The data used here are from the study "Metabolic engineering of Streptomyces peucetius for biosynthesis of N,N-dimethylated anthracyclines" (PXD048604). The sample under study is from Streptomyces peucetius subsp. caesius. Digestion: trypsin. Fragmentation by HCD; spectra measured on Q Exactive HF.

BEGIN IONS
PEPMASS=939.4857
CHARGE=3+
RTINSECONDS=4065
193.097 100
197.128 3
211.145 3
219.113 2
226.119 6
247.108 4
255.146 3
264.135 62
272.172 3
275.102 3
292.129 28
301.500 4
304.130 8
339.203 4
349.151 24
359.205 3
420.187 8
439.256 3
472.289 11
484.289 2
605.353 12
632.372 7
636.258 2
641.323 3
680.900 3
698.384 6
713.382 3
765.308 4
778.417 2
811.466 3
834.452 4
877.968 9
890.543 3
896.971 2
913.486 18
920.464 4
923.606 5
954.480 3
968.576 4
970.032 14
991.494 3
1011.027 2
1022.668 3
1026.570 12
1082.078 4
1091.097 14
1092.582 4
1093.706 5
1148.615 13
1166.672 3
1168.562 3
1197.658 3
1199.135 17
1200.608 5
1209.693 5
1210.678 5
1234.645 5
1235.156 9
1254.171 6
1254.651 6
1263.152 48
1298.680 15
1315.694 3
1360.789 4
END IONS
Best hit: [+57.0215]-YAGATDELLASLETDLERLPEISPR
Est. probability: 85%
Elemental formula: C122H198N32O44
Precursor error: +4.0 ppm
Share of listed intensity explained: 80%
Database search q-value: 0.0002
Precursor neutral mass: 2815.435 Da
Labelled peaks: 193.097 [a1], 211.145 [int(LP)], 255.146 [y2-NH3], 264.135 [a2], 272.172 [y2], 292.129 [b2], 349.151 [b3], 359.205 [y3], 420.187 [b4], 472.289 [y4], 484.289 [y8(2+)], 605.353 [y10(2+)], 636.258 [b6], 698.384 [y6], 713.382 [y12(2+)], 765.308 [b7], 811.466 [y7], 834.452 [y14(2+)], 877.968 [y15(2+)], 913.486 [y16(2+)], 970.032 [y17(2+)], 1026.570 [y18(2+)], 1082.078 [y19-H2O(2+)], 1091.097 [y19(2+)], 1148.615 [y20(2+)], 1199.135 [y21(2+)], 1209.693 [y10], 1234.645 [y22(2+)], 1235.156 [y22(2+) M+1], 1254.171 [y23-H2O(2+)], 1254.651 [y23-NH3(2+)], 1263.152 [y23(2+)], 1298.680 [y24(2+)]